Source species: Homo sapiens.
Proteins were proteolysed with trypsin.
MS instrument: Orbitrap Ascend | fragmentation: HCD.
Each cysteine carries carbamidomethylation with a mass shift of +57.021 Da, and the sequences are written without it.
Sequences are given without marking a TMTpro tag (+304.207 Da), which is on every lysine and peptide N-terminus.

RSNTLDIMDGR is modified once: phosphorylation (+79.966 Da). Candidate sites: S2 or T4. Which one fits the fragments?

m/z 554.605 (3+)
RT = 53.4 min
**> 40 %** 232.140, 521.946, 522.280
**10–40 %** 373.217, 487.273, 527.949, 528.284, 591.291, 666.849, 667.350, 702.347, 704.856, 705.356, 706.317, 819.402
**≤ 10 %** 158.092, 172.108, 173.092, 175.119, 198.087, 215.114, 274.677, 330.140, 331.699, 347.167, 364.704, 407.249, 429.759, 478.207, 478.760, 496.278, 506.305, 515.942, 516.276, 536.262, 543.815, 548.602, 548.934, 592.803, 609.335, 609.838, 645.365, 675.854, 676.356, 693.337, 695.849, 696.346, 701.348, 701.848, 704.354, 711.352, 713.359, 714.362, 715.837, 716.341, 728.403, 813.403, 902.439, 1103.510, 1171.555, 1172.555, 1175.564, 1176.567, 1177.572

Judged by b2²⁺ at 274.677 and b3²⁺ at 331.699, the fit is to T4 and not to S2. The site of modification is T4; the peptide is RSNT[Phospho]LDIMDGR.

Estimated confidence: 0.99
What each peak is: 522.280 prec-H3PO4³⁺ isotope, 232.140 y2, 521.946 prec-H3PO4³⁺, 667.350 b9-H3PO4²⁺ isotope, 373.217 b4-H3PO4²⁺, 666.849 b9-H3PO4²⁺, 591.291 y5, 487.273 b6-H3PO4²⁺, 706.317 y6, 819.402 y7, 716.341 b9²⁺ isotope, 715.837 b9²⁺, 158.092 y1-NH3, 536.262 b6²⁺, 429.759 b5-H3PO4²⁺, 175.119 y1, 215.114 y2-NH3, 478.207 y4, 543.815 b7-H3PO4²⁺, 548.934 prec-NH3³⁺, 347.167 y3, 331.699 b3²⁺, 902.439 y8-H3PO4, 645.365 b3-NH3, 548.602 prec-H2O³⁺, 609.838 b8-H3PO4²⁺ isotope, 330.140 y3-NH3, 592.803 b7²⁺, 609.335 b8-H3PO4²⁺, 1103.510 y10-H3PO4, 274.677 b2²⁺